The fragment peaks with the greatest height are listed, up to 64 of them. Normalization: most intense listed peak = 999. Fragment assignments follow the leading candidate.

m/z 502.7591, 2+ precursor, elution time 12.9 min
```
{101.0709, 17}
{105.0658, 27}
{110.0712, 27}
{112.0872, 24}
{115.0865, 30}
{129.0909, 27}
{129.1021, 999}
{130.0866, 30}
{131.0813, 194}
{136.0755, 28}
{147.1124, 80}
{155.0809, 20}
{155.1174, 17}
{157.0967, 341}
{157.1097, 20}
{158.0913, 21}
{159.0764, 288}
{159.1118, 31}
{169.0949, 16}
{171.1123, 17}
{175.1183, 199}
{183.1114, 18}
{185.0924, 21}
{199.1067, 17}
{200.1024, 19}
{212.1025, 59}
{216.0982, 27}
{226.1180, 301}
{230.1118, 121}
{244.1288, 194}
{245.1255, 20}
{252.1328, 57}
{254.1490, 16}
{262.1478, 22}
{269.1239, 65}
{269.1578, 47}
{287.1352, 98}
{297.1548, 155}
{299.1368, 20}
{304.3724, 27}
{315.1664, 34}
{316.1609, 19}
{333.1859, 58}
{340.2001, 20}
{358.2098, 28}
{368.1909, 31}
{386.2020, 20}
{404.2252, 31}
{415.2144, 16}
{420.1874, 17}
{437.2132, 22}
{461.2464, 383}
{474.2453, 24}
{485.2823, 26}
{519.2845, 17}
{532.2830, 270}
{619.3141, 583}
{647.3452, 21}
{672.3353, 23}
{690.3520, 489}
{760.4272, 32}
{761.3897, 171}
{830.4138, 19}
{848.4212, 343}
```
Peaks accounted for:
129.1021 a2
619.3141 y7
690.3520 y8
461.2464 y5
848.4212 y10
157.0967 b2
226.1180 b3-H2O
159.0764 int(SA)
532.2830 y6
175.1183 y1
131.0813 int(SA-CO)
244.1288 b3
761.3897 y9
297.1548 b4-H2O
230.1118 int(SAA)
287.1352 int(ASAG)
212.1025 int(SAA-H2O)
333.1859 y3
315.1664 b4
404.2252 y4
368.1909 b5-H2O
358.2098 a5
216.0982 int(SAG)
112.0872 imm(R-NH3)
474.2453 y11++
672.3353 b9
262.1478 y2
158.0913 y1-NH3
245.1255 y2-NH3
386.2020 b5
157.1097 y1-H2O
200.1024 int(AGA)
316.1609 y3-NH3
Rank 1: GVSAASAGAASR [high, 99%]
Mods: none
Formula: C39H69N15O16
Error: -1.0 ppm
Measured neutral mass: 1003.504 Da

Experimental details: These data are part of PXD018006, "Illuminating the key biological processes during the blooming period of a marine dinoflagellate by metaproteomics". The sample was taken from Prorocentrum donghaiense. Recorded for this sample: material: cells (field phytoplankton); setting: coastal sea, dinoflagellate bloom area; extract: tryptic peptides, high-pH reversed-phase fraction. The proteins were cleaved with trypsin. Instrument: Q Exactive HF, HCD.